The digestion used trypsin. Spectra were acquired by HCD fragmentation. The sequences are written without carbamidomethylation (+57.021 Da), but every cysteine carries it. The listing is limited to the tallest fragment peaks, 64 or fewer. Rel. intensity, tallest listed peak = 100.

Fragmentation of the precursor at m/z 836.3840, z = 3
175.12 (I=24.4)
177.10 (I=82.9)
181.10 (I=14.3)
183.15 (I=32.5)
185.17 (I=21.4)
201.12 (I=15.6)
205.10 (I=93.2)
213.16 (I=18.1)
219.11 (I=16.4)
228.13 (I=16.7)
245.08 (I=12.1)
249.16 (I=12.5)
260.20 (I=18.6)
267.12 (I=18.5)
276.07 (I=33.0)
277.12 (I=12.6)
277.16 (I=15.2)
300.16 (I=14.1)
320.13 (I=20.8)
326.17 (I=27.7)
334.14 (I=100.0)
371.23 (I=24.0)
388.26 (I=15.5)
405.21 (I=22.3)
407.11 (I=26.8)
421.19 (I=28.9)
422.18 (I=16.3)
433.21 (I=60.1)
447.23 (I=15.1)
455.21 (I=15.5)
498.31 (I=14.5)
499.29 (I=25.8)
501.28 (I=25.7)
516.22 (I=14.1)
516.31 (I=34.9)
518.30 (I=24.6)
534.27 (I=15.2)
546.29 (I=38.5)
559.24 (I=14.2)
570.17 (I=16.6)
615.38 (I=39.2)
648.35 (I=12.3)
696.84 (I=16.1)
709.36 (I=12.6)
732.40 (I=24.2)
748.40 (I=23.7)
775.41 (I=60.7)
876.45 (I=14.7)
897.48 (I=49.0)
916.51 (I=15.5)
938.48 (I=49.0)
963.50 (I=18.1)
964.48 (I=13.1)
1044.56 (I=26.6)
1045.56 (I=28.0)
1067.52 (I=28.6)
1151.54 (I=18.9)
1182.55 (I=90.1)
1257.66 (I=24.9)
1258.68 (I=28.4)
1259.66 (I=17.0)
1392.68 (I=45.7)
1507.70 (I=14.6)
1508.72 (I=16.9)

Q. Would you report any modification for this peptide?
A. No, there is none to report.

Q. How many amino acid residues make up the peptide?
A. It contains 20 residues.

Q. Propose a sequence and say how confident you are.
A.
1. GFEVLYMCDPIDEYCVQQLK, very high

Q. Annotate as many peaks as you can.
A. 260.20 = y(2); 388.26 = y(3); 516.31 = y(4); 615.38 = y(5); 775.41 = y(6); 938.48 = y(7); 1067.52 = y(8); 1182.55 = y(9); 1392.68 = y(11); 696.84 = y(11)^2+; 205.10 = b(2); 334.14 = b(3); 433.21 = b(4); 546.29 = b(5); 709.36 = b(6); 371.23 = y(3)-NH3; 498.31 = y(4)-H2O; 499.29 = y(4)-NH3; 177.10 = a(2); 405.21 = a(4); 518.30 = a(5); 185.17 = internal VL-CO; 213.16 = internal VL; 228.13 = internal VQ; 245.08 = internal DE; 249.16 = internal LY-CO; 276.07 = internal CD; 277.12 = internal FE; 277.16 = internal LY; 326.17 = internal DPI; 407.11 = internal MCD; 455.21 = internal PIDE; 516.22 = internal CVQQ; 570.17 = internal YMCD

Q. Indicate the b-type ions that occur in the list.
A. b2, b3, b4, b5 and b6.